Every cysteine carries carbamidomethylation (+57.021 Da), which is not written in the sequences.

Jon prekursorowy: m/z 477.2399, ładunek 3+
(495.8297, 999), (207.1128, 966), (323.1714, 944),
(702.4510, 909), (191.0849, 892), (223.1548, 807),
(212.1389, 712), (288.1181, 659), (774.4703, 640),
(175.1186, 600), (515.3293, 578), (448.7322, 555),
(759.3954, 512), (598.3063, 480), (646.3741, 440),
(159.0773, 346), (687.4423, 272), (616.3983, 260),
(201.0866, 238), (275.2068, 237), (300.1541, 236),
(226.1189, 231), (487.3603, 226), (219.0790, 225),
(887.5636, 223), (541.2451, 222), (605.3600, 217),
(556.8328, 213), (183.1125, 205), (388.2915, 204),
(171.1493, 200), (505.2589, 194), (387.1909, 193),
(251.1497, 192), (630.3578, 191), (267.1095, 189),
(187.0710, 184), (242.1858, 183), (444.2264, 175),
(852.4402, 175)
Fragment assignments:
y1 175.1186
a2 207.1128
internal-GIE 300.1541
y8++ 448.7322
y5 515.3293
y11++ 598.3063
y6 630.3578
y7 759.3954
Assignment: AYGIEHEDGVALR
Estimated confidence: 99%
Could also be: none close
PTMs: none | Theoretical neutral mass: 1428.6997 Da | Bond coverage: 6 of 12 | From protein: Thioredoxin peroxidase (PA0848, Q9I593) | Location: 113-125 | Observed mass: 1428.698 Da
Probably mixed in: M[+15.9949]APPQISAEVLKK, 3+, precursor 476.60. Ions: b2 219.0790, y2 275.2068, y3 388.2915, y4 487.3603, b5 541.2451, y5 616.3983, y6 687.4423, y7 774.4703

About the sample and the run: Organism: Pseudomonas aeruginosa PAO1. Sample details: material: cells; medium: M9 minimal medium; time: 16 h (mid-log phase). Protease: trypsin. Run on Q Exactive.